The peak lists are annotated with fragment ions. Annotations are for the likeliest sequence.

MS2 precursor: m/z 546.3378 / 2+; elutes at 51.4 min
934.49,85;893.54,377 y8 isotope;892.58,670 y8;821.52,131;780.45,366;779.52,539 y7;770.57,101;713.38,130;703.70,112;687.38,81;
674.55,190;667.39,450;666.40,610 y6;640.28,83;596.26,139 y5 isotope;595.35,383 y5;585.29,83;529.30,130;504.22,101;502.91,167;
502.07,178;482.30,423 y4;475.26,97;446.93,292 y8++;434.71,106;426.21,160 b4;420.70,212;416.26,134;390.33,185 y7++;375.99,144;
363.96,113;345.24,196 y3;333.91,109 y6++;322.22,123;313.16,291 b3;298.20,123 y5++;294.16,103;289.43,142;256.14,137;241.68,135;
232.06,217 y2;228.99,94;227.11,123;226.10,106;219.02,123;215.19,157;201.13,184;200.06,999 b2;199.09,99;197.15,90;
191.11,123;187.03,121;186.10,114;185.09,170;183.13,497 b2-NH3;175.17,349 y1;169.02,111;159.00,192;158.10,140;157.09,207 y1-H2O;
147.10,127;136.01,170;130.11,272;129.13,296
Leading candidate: AQLLALHLGR - high, 99%
Chemical formula: C49H86N16O12 | Calculated mass: 1090.6611 Da | Mass error: -0.1 ppm | Backbone bonds with an ion: 8 of 9 | Protein match: Glutaryl-CoA dehydrogenase (MSMEG_5267, A0R2X4) | Species: Mycolicibacterium smegmatis | Measured neutral mass: 1090.661 Da

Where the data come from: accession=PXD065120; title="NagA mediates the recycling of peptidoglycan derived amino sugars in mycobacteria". Species sampled: Mycolicibacterium smegmatis. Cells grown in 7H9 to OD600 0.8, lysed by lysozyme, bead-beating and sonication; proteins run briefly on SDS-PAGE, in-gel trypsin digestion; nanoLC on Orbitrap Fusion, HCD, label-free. Experimental condition: material: whole cells; medium: Middlebrook 7H9; time: mid-exponential phase (OD600 0.8); genotype: nagA deletion mutant. Digested with trypsin. The spectra were recorded on Orbitrap Fusion. The fragment scans are low resolution (about ±0.5 m/z).